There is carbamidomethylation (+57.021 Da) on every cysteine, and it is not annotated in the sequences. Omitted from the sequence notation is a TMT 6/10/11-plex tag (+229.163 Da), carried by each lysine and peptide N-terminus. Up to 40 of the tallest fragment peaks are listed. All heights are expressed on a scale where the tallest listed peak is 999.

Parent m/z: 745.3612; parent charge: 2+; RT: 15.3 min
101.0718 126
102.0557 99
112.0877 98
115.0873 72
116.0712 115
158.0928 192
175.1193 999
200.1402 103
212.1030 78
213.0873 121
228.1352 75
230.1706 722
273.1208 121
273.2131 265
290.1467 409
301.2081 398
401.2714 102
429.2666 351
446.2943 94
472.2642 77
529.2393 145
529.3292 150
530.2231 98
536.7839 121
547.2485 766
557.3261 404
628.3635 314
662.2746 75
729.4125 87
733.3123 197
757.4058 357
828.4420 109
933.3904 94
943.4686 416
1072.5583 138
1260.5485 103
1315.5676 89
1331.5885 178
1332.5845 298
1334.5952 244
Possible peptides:
1. AQQAEADQEDR (99%)
Calculated mass: 1488.7008 Da; Precursor error: +4.8 ppm; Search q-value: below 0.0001; Source protein: Alanine--tRNA ligase, mitochondrial (Aars2, Q14CH7); Protein positions: 476-486; Species: Mus musculus; Residues whose order the peaks leave open: Q8-E9
Interpreted peaks:
101.0718 126 immonium Q
102.0557 99 immonium E
112.0877 98 immonium R-NH3
115.0873 72 ?
116.0712 115 ?
158.0928 192 y1-NH3
175.1193 999 y1
200.1402 103 ?
212.1030 78 ?
213.0873 121 ?
228.1352 75 ?
230.1706 722 cleaved tag
273.1208 121 y2-NH3
273.2131 265 a1
290.1467 409 y2
301.2081 398 b1
401.2714 102 a2
429.2666 351 b2
446.2943 94 ?
472.2642 77 ?
529.2393 145 y4-H2O
529.3292 150 a3
530.2231 98 y4-NH3
536.7839 121 ?
547.2485 766 y4
557.3261 404 b3
628.3635 314 b4
662.2746 75 y5
729.4125 87 a5
733.3123 197 y6
757.4058 357 b5
828.4420 109 b6
933.3904 94 y8
943.4686 416 b7
1072.5583 138 ?
1260.5485 103 ?
1315.5676 89 ?
1331.5885 178 ?
1332.5845 298 ?
1334.5952 244 ?

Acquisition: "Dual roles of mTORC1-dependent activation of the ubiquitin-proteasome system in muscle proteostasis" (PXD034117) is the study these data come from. Species of origin: Mus musculus. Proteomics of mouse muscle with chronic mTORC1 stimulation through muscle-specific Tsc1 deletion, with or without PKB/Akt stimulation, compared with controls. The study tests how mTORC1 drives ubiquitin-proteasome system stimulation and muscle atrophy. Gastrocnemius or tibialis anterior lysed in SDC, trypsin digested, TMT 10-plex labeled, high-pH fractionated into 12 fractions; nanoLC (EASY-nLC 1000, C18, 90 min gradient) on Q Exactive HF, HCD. The protease here was trypsin. Spectra from Q Exactive HF.